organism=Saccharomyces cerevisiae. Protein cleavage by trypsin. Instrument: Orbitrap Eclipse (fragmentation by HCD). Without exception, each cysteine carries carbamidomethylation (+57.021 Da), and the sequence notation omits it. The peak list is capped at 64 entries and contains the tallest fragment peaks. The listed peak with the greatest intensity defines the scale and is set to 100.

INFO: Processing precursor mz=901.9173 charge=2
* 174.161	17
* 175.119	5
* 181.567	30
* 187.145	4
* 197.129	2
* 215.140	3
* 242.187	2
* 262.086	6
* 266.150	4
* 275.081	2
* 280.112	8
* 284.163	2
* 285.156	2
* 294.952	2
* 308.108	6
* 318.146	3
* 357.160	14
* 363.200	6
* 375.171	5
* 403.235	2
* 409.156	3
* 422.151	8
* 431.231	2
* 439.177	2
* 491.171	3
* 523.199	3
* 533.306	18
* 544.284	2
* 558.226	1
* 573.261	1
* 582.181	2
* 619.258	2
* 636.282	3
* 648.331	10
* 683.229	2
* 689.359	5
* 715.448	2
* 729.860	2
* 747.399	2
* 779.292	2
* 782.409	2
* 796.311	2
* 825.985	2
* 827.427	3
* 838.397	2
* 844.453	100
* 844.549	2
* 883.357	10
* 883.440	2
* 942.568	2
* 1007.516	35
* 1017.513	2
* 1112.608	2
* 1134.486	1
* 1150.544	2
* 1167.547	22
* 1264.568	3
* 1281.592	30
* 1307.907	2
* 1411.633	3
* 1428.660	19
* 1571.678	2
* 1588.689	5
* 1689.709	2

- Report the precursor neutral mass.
  With 1.00728 as the proton mass, (m/z − 1.00728) × 2 = 1801.820 Da.

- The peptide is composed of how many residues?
  14 residues.

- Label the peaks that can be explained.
  y1 = 175.119, y3 = 363.200, y4 = 533.306, y5 = 648.331, y6 = 747.399, y7 = 844.453, y8 = 1007.516, y9 = 1167.547, y10 = 1281.592, y11 = 1428.660, y12 = 1588.689, b2 = 215.140, b3 = 375.171, b5 = 636.282, b6 = 796.311, y7-17 = 827.427, y10-17 = 1264.568, y11-17 = 1411.633, y12-17 = 1571.678, b2-18 = 197.129, b3-18 = 357.160, b5-17 = 619.258, b6-17 = 779.292, a2 = 187.145, internal TC = 262.086, internal NC = 275.081, internal CF-28 = 280.112, internal CF = 308.108, internal TCF = 409.156, internal CFN = 422.151, internal TCFN = 523.199, internal CFNC = 582.181

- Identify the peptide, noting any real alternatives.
  ITCFNCYPVDK[+42.0106]STR (firm)